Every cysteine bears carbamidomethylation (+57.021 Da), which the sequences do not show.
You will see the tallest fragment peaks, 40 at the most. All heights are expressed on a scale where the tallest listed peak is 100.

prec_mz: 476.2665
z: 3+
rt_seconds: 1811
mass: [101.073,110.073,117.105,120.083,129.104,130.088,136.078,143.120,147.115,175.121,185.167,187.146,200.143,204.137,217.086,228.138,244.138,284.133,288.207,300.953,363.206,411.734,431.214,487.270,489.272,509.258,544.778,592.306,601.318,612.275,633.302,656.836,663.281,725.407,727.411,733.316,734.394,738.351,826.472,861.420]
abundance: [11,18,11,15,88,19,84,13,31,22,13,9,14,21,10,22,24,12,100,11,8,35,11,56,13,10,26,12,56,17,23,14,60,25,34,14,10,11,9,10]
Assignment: KVLEEAGVNPNTR (fairly confident)
Formula: C60H103N19O21 | Calculated mass: 1425.7576 Da | Bonds covered: 4 of 12 | Specificity: one end was not made by the enzyme | Residues the ladder does not order: K1-G7, P10-T12
Peak assignments: y4 487.270; y5 601.318; b7 727.411; y4^2+ 244.138; y1 175.121; b8 826.472

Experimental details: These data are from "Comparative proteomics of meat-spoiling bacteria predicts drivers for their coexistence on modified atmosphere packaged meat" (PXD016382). Conditions of this sample: material: bacterial cells; medium: meat simulation medium; time: exponential growth phase. Protease for the digest: trypsin. Fragmentation by HCD; spectra measured on Q Exactive HF-X.